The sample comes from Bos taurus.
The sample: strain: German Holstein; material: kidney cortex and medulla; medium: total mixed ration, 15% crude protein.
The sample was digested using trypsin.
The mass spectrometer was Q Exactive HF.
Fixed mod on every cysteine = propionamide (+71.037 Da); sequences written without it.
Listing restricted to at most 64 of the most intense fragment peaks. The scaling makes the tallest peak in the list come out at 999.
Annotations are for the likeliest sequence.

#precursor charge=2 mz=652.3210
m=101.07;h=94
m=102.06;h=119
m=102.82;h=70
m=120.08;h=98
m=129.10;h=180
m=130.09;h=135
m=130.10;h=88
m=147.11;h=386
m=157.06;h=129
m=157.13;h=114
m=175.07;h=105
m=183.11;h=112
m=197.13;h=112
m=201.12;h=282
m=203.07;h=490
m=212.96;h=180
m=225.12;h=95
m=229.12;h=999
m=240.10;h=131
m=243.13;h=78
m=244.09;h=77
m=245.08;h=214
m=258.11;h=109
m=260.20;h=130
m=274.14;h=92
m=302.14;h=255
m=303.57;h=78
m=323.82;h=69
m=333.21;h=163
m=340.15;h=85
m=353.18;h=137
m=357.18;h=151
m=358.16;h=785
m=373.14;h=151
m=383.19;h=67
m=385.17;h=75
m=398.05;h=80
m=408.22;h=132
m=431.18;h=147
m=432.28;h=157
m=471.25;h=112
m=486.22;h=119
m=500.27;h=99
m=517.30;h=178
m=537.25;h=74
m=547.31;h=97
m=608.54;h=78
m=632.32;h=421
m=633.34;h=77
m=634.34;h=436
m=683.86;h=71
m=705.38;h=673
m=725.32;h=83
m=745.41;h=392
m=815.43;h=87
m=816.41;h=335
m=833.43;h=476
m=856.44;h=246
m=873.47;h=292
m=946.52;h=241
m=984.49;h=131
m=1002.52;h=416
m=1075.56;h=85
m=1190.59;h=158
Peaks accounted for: 203.07 [b2+] | 632.32 [y5+] | 1002.52 [y8+] | 745.41 [y6+] | 147.11 [y1+] | 873.47 [y7+] | 302.14 [b3+] | 856.44 [y7-NH3+] | 129.10 [y1-H2O+] | 517.30 [y4+] | 357.18 [int(VEQ)] | 373.14 [int(DQE)] | 431.18 [b4+] | 130.09 [y1-NH3+] | 984.49 [y8-H2O+] | 260.20 [y2+] | 102.06 [immonium E] | 486.22 [int(EQLD)] | 175.07 [a2+] | 500.27 [y4-NH3+] | 101.07 [immonium Q] | 274.14 [a3+]
Top candidate: SDVEQLDQEIK
Confidence in the match: very strong, 99%
Chemical formula: C54H90N14O23
Calculated monoisotopic mass: 1302.6303 Da
Precursor error: -2.2 ppm
Share of listed intensity explained: 38%
Bonds covered: 8 of 10
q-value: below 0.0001
Protein match: Microtubule actin crosslinking factor 1 (MACF1, A0AAA9T0L5)
Probable second peptide in the scan: LDELQASDVSVK (2+, m/z 652.34): 229.12 [b2+] | 358.16 [b3+] | 432.28 [y4+] | 471.25 [b4+] | 547.31 [y5+] | 634.34 [y6+] | 705.38 [y7+] | 833.43 [y8+] | 946.52 [y9+] | 1075.56 [y10+] | 1190.59 [y11+]